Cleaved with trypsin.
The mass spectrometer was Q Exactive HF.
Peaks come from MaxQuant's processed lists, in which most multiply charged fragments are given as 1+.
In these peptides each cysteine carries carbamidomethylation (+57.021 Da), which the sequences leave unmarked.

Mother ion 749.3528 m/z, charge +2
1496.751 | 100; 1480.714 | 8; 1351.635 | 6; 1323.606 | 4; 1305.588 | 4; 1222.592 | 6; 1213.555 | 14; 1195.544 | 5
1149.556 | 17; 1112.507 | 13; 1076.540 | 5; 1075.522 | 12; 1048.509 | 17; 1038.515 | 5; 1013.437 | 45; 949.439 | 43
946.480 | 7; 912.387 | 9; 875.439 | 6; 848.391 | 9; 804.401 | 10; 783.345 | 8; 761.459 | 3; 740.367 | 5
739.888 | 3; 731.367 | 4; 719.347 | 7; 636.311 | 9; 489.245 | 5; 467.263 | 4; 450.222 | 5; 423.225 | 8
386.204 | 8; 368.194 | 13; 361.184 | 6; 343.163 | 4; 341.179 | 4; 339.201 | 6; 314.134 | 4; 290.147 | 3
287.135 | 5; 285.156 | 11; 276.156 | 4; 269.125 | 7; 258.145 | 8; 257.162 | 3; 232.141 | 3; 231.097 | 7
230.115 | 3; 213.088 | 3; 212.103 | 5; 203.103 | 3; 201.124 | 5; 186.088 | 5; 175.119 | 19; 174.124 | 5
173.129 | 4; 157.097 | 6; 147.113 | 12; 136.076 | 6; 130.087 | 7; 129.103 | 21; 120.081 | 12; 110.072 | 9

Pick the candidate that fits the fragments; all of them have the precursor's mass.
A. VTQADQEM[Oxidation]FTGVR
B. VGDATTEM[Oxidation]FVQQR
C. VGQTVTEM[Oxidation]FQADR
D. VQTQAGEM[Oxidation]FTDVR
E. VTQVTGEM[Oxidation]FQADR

It's C: VGQTVTEM[Oxidation]FQADR.

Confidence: 99%
Fragment annotation:
1013.44	y8
949.44	y8-CH4SO
129.10	a2
175.12	y1
1149.56	y10-CH4SO
1048.51	y9-CH4SO
1213.56	y10
1112.51	y9
368.19	b4-H2O
120.08	imm(F)
285.16	b3
912.39	y7
848.39	y7-CH4SO
636.31	y5
783.35	y6
386.20	b4
269.13	int(GQT-H2O)
719.35	y6-CH4SO
361.18	y3
157.10	b2
287.14	int(GQT)
489.25	y4
1195.54	y10-H2O
467.26	b5-H2O
1305.59	b12-H2O
257.16	a3
290.15	y2